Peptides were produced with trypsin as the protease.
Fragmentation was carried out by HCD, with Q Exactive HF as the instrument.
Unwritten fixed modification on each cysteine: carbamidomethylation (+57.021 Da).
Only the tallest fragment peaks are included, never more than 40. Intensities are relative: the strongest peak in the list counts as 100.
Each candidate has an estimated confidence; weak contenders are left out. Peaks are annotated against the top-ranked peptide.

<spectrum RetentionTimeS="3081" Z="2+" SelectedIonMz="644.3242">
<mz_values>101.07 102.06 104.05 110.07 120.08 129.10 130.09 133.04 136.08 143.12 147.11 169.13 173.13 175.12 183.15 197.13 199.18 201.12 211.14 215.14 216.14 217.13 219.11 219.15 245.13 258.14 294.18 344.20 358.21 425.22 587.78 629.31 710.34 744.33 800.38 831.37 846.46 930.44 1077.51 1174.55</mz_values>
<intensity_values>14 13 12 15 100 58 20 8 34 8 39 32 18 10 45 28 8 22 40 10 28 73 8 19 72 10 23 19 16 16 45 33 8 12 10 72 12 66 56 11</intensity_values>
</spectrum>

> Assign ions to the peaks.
{"147.11": "y1 +K", "294.18": "y2 +F", "425.22": "y3 +M", "629.31": "y5 +GF", "744.33": "y6 +D", "831.37": "y7 +S", "930.44": "y8 +V", "1077.51": "y9 +F", "1174.55": "y10 +P", "587.78": "y10^2", "211.14": "b2 +LP", "358.21": "b3 +F", "129.10": "y1-18", "130.09": "y1-17", "183.15": "a2", "217.13": "internal PF-28", "245.13": "internal PF", "344.20": "internal PFV", "104.05": "immonium M", "120.08": "immonium F"}

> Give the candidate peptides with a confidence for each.
LPFVSDGFMFK
Reliability: almost certain

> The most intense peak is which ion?
mz=120.08; ion=immonium F; description=the immonium ion of phenylalanine

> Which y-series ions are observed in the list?
y1, y2, y3, y5, y6, y7, y8, y9 and y10.

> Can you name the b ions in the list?
b2 and b3.

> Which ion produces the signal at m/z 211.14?
Ion b2 is the peak at m/z 211.14: the first 2 residues (LP), charge 1+.